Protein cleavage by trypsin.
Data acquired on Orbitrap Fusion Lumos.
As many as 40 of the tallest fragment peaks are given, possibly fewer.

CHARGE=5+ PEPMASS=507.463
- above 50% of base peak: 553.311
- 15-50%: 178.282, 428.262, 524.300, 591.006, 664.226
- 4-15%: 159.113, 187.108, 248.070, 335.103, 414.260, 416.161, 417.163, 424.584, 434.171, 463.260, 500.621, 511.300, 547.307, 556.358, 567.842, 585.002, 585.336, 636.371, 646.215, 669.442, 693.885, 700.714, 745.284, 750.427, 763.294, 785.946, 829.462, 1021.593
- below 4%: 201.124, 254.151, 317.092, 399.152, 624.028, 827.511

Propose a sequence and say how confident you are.
SC[Carbamidomethyl]SVDDVLSALDHIGHSALKGPVR, secure, 99%

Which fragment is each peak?
m/z 159.11: internal SV-CO
m/z 187.11: internal SV
m/z 201.12: internal LS
m/z 248.07: b2
m/z 254.15: internal GPV
m/z 317.09: b3-H2O
m/z 335.10: b3
m/z 414.26: y8²⁺
m/z 416.16: b4-H2O
m/z 417.16: internal SVDD
m/z 424.58: y12³⁺
m/z 428.26: y4
m/z 434.17: b4
m/z 500.62: y14³⁺
m/z 511.30: y10²⁺
m/z 524.30: y15³⁺
m/z 553.31: y16³⁺
m/z 556.36: y5
m/z 567.84: y11²⁺
m/z 591.01: y17³⁺
m/z 624.03: y18³⁺
m/z 636.37: y12²⁺
m/z 646.22: b6-H2O
m/z 664.23: b6
m/z 669.44: y6
m/z 693.89: y13²⁺
m/z 700.71: y20³⁺
m/z 745.28: b7-H2O
m/z 750.43: y14²⁺
m/z 763.29: b7
m/z 785.95: y15²⁺
m/z 827.51: y8
m/z 829.46: y16²⁺
m/z 1021.59: y10

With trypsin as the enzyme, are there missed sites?
The count is 1, after K20.

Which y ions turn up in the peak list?
y4, y5, y6, y8, y10, y11, y12, y13, y14, y15, y16, y17, y18 and y20.

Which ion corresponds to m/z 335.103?
m/z 335.103 = b3; the first 3 residues (SCS), charge 1+.

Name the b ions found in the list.
b2, b3, b4, b6 and b7.